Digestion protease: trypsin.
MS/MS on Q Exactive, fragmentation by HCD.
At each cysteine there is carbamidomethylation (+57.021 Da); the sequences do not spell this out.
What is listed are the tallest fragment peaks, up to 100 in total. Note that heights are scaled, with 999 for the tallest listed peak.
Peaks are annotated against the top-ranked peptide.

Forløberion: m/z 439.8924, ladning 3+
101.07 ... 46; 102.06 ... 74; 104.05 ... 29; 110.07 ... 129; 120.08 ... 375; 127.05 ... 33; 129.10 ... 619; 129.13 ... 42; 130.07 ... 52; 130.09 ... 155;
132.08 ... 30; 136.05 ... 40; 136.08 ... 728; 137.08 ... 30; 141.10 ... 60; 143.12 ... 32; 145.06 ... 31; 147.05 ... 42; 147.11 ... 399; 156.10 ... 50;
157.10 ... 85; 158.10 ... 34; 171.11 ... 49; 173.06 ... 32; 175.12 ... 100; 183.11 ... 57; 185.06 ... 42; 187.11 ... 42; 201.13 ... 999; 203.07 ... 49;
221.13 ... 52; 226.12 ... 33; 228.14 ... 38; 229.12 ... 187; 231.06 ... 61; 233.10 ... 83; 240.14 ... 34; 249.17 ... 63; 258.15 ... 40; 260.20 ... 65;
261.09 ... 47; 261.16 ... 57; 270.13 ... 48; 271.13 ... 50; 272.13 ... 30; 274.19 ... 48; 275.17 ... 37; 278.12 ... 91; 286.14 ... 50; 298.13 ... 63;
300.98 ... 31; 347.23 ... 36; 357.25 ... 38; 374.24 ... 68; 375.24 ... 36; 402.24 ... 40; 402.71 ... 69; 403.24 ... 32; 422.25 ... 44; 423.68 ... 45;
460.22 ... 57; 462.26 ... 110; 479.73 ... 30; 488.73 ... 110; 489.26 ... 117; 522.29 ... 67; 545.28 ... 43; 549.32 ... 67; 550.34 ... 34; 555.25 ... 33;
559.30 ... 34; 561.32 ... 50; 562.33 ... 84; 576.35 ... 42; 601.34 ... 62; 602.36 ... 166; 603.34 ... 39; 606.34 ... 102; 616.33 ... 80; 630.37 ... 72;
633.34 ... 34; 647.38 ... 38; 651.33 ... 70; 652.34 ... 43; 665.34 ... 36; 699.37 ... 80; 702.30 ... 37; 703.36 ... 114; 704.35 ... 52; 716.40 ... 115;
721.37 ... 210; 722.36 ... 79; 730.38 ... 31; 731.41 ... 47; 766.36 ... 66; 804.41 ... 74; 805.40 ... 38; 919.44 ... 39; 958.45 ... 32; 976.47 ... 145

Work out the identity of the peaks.
147.11 y1, 275.17 y2, 422.25 y3, 616.33 y5, 703.36 y6, 804.41 y7, 402.71 y7^2, 919.44 y8, 460.22 y8^2, 976.47 y9, 488.73 y9^2, 545.28 y10^2, 229.12 b2, 129.10 y1-H2O, 130.09 y1-NH3, 258.15 y2-NH3, 958.45 y9-H2O, 479.73 y9-H2O^2, 201.13 a2, 286.14 int(IGD), 101.07 imm Q, 110.07 imm H, 120.08 imm F

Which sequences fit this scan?
DIIGDTSGHFQK (99%)